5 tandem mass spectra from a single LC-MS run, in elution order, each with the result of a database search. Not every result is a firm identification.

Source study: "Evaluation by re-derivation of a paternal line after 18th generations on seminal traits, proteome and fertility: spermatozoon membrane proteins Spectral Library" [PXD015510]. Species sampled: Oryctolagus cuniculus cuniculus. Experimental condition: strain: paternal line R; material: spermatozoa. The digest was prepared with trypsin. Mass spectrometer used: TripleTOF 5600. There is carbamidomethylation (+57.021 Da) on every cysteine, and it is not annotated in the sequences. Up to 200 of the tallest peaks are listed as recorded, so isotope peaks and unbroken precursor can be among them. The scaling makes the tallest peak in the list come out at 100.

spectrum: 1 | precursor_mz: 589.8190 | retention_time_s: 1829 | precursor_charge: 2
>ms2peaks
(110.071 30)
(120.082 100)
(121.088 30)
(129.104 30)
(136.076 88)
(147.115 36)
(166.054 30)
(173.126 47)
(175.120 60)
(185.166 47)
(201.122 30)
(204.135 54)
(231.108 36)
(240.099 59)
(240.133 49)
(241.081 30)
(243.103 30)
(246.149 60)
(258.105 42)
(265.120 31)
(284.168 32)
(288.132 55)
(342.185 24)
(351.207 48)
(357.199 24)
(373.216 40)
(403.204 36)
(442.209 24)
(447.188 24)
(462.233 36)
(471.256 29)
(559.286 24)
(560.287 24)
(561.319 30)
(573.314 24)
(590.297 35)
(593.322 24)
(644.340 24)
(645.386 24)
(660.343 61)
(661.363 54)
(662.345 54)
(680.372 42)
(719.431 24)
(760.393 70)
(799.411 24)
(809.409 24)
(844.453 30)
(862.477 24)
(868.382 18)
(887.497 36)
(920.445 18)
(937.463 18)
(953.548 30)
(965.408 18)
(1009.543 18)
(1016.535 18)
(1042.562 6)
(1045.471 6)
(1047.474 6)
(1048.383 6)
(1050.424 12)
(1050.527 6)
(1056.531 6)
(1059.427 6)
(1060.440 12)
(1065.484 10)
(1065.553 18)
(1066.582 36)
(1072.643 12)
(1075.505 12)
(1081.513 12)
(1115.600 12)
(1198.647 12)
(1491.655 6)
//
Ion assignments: nothing assigned
Top candidate: unidentified

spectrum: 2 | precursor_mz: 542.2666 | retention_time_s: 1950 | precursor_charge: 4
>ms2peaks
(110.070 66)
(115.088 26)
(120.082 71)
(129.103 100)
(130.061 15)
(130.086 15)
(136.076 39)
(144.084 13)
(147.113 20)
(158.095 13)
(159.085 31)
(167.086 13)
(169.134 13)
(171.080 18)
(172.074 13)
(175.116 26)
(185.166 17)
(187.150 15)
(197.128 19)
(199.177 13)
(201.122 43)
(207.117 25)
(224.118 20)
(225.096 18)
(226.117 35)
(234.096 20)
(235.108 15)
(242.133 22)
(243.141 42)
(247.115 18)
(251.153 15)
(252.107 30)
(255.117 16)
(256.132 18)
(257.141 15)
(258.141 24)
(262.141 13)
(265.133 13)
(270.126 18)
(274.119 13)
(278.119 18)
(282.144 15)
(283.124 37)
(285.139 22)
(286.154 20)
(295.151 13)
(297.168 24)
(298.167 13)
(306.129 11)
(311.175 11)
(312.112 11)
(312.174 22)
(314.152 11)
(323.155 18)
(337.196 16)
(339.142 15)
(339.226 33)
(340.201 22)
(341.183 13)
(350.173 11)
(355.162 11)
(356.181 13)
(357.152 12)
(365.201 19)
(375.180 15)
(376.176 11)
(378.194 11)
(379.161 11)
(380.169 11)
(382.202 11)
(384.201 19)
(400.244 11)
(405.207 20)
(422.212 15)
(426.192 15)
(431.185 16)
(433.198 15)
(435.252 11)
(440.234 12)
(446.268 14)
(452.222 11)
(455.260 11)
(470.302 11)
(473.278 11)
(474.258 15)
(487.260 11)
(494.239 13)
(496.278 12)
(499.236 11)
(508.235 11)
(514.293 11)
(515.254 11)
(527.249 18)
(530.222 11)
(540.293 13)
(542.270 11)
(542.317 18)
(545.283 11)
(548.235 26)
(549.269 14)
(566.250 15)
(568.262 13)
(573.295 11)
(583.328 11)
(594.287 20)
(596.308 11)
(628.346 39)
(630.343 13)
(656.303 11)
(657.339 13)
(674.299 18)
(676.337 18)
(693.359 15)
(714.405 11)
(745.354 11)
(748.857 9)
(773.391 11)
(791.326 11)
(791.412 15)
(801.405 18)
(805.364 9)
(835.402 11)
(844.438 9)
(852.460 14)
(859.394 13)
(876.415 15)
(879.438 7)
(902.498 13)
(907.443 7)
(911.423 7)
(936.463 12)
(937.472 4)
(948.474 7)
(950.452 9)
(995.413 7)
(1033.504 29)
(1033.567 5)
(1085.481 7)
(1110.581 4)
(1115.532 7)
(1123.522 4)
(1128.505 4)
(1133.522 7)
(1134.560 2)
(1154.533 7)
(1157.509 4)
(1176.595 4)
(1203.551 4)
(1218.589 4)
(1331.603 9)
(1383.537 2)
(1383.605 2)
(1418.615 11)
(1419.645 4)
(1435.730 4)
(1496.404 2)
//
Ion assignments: nothing assigned
Top candidate: unknown

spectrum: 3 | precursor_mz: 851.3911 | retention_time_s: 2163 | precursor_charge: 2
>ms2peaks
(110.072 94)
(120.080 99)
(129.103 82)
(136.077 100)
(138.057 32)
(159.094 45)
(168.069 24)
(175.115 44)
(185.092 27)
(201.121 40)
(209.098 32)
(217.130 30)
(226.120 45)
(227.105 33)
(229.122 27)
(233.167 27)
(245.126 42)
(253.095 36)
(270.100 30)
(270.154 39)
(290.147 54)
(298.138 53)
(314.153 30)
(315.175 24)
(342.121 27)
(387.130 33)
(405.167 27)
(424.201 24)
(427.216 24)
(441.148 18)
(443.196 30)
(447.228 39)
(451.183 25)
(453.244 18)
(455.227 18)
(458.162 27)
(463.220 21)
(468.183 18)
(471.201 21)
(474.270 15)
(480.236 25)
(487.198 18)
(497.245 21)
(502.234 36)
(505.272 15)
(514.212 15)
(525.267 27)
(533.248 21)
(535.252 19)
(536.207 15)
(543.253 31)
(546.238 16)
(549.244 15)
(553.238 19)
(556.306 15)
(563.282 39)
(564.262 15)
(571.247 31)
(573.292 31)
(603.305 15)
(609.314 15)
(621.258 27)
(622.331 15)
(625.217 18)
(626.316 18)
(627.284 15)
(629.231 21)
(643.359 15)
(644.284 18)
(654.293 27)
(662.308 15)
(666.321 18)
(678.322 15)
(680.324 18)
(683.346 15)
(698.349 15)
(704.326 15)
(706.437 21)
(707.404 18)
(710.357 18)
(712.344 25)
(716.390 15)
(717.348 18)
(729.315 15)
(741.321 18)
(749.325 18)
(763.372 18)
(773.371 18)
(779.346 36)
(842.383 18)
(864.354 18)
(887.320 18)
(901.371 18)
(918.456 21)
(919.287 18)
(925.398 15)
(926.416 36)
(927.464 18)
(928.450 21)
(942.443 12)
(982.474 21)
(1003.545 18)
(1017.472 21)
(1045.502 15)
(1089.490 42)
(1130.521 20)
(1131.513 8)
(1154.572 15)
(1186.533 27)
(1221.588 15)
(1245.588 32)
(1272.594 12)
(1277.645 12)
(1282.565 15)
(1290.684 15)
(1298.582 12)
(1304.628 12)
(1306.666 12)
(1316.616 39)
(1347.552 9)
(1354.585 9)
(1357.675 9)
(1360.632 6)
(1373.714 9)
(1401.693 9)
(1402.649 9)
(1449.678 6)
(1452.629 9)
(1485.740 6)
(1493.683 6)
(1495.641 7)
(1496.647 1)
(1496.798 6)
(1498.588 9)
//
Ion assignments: nothing assigned
Top candidate: no peptide assigned

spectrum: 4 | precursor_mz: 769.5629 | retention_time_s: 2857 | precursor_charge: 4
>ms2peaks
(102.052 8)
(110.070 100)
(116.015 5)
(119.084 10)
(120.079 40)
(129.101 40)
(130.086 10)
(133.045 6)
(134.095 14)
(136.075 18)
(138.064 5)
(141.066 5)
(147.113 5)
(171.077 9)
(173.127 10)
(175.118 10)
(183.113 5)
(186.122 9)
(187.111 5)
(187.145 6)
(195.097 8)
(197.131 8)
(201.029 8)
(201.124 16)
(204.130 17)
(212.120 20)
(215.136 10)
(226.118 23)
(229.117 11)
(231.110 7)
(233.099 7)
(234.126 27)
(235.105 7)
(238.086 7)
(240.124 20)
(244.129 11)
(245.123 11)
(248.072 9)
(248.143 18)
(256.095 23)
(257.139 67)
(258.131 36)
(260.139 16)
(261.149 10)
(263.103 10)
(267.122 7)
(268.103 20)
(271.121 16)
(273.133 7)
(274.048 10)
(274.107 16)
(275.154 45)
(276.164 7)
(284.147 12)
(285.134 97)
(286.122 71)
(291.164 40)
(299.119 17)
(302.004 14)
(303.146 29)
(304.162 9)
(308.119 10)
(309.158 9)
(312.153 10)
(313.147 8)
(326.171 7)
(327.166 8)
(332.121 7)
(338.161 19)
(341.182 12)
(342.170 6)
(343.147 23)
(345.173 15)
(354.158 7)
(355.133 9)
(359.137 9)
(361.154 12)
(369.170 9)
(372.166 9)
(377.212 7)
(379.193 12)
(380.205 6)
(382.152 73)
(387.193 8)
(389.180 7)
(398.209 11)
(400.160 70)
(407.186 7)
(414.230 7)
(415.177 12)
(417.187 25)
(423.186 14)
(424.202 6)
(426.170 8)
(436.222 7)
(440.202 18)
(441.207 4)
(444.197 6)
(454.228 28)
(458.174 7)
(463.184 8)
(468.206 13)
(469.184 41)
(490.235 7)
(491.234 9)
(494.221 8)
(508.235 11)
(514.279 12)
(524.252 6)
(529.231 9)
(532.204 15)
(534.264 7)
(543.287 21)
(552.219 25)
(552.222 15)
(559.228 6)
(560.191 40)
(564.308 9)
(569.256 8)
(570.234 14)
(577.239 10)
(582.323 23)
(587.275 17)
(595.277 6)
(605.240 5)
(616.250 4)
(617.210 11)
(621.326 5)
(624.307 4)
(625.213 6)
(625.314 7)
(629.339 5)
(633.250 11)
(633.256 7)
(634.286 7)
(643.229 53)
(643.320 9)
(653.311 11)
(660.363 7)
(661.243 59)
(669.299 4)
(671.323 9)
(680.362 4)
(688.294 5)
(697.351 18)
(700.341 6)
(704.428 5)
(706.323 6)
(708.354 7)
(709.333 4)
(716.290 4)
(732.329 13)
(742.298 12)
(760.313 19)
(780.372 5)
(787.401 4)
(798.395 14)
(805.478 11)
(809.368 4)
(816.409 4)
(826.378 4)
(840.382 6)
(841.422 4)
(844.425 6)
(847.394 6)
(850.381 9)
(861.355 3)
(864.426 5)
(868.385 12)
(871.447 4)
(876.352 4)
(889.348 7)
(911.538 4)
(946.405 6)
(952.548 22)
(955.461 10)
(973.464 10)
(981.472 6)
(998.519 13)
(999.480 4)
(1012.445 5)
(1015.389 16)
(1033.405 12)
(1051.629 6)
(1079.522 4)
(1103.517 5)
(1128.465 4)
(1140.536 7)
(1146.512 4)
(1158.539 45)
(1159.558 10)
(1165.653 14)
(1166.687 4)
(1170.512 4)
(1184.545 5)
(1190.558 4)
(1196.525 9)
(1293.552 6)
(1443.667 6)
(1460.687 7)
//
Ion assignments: nothing assigned
Top candidate: unknown

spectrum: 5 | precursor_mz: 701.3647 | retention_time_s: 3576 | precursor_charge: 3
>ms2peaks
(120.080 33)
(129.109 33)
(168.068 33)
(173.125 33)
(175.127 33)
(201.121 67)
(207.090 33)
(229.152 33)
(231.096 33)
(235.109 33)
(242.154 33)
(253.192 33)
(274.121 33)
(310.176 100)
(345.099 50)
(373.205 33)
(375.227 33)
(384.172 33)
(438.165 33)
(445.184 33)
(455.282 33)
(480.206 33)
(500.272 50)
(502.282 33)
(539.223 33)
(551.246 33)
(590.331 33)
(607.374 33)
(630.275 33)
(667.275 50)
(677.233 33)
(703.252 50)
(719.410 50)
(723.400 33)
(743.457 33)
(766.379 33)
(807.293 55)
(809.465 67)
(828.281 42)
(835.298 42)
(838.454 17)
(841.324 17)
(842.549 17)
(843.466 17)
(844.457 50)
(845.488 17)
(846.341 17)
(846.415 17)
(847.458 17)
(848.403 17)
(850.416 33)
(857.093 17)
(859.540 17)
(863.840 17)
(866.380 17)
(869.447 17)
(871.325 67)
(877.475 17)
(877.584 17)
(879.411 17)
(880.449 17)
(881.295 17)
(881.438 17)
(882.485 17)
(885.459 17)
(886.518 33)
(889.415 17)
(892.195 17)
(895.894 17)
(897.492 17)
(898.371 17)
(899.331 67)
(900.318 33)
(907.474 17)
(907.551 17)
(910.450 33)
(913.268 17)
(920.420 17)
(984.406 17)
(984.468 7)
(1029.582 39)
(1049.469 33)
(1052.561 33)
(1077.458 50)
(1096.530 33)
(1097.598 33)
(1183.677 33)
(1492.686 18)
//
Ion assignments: nothing assigned
Top candidate: unidentified